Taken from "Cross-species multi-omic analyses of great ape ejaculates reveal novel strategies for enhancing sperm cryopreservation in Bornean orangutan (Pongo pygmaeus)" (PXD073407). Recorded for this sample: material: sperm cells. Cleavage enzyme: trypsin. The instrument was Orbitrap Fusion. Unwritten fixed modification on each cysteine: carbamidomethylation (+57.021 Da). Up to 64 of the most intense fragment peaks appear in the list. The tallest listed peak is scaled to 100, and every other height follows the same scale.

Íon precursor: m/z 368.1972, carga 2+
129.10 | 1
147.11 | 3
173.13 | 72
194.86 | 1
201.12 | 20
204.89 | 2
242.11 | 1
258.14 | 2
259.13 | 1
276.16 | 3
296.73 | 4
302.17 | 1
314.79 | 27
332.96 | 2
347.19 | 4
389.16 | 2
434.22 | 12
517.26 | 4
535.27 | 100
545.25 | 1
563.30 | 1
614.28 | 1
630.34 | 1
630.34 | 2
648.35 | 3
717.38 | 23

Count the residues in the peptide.
7 residues long.

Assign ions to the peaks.
y(5) = 535.27, a(2) = 173.13, b(2) = 201.12, y(4) = 434.22, y(3) = 347.19, y(5)-H2O = 517.26, y(6) = 648.35, y(1) = 147.11, y(2) = 276.16, internal TSAE = 389.16, y(2)-H2O = 258.14, y(6)-H2O = 630.34, y(1)-H2O = 129.10, b(3) = 302.17

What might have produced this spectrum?
1. SLTSAEK 0.99